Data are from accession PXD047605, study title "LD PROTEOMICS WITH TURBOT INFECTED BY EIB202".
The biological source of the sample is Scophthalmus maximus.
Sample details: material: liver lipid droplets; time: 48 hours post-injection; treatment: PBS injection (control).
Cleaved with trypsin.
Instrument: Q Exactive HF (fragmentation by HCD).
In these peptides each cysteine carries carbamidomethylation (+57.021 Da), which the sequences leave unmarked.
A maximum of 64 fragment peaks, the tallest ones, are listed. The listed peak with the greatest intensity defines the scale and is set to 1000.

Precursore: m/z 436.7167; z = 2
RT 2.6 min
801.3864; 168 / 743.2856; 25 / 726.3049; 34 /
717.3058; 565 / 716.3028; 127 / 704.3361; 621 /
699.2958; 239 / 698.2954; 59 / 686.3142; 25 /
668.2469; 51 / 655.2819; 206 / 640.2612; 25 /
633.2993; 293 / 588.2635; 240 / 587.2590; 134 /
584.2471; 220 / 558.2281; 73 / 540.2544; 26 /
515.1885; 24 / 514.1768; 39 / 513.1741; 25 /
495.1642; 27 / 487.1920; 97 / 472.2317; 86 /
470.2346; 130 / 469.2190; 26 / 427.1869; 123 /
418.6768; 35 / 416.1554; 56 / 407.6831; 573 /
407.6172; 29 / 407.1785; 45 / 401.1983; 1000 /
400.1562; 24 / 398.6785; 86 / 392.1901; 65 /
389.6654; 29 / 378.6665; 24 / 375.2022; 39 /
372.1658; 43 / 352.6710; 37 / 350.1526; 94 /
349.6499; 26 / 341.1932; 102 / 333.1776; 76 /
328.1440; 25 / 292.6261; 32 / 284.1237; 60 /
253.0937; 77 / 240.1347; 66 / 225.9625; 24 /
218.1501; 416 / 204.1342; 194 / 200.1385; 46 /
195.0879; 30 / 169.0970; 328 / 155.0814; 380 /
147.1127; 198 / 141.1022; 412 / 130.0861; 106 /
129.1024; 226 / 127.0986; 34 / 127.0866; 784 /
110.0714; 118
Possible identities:
1) APAYHDAK (99%)
Modified residues: none; Mass error: +0.0 ppm; Share of listed intensity explained: 53%; Bond coverage: 7 of 7; Observed mass: 871.419 Da
Annotation: H immonium at 110.0714; y1-H2O+ at 129.1024; y1-NH3+ at 130.0861; a2+ at 141.1022; y1+ at 147.1127; b2+ at 169.0970; y2-H2O+ at 200.1385; y2+ at 218.1501; b3+ at 240.1347; internal HD at 253.0937; b6++ at 328.1440; y3+ at 333.1776; y6++ at 352.6710; internal AYH at 372.1658; y7-H2O++ at 392.1901; y7++ at 401.1983; internal YHD at 416.1554; internal PAYH at 469.2190; y4+ at 470.2346; internal AYHD at 487.1920; b5+ at 540.2544; internal PAYHD at 584.2471; y5+ at 633.2993; b6+ at 655.2819; y6+ at 704.3361; y7+ at 801.3864
Likely also present: GPEDMHGK (2+, m/z 435.69): b2+ at 155.0814; y2+ at 204.1342; b3+ at 284.1237; y3+ at 341.1932; y4+ at 472.2317; y5+ at 587.2590; y6+ at 716.3028